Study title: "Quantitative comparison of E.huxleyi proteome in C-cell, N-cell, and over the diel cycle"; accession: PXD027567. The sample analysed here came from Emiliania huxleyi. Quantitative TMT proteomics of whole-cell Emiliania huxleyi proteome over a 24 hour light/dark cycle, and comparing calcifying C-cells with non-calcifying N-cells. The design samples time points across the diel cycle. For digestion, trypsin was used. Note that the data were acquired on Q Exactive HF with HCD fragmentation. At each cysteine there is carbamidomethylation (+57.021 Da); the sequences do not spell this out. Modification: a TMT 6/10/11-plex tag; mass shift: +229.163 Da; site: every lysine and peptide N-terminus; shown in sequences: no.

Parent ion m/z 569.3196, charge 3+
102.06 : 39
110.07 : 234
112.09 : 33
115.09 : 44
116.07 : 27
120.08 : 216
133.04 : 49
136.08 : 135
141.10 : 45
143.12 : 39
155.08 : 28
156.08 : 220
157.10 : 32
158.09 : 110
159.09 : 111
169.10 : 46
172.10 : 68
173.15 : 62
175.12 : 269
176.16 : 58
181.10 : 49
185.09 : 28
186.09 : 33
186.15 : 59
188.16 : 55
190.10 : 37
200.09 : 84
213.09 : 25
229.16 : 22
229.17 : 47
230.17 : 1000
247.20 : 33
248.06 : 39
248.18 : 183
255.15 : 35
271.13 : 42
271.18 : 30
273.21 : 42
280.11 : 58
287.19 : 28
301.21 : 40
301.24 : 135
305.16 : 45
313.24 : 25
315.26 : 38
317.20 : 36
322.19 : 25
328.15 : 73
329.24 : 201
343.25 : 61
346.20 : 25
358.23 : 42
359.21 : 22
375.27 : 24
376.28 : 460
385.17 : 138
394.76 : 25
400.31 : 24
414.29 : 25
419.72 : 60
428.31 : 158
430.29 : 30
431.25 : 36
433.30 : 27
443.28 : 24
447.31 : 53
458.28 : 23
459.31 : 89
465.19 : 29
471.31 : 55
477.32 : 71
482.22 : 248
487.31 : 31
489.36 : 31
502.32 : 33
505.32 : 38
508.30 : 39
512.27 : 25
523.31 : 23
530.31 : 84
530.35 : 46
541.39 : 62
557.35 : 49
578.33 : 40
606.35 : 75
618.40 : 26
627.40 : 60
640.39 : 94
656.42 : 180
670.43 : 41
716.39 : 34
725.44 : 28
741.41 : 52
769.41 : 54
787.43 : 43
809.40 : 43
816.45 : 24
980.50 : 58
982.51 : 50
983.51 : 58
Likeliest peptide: SNVWAVEPAM[Oxidation]K - 90%
PTMs: oxidation on M10; Chemical formula: C71[13C]8H126N16[15N]2O21S; Theoretical neutral mass: 1704.9275 Da; Precursor error: +5.6 ppm; Cleavages seen: 8 of 10; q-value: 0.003; Neutral mass: 1704.937 Da; Order not shown by the fragments: V6-E7, P8-A9
Fragment ions: imm(E) at 102.06; imm(W) at 159.09; cleaved tag at 230.17; b1 at 317.20; y4^2 at 346.20; y1 at 376.28; b2 at 431.25; y2-CH4SO at 459.31; a3 at 502.32; y2 at 523.31; b3 at 530.31; y3-CH4SO at 530.35; y4-CH4SO at 627.40; b4 at 716.39; b5 at 787.43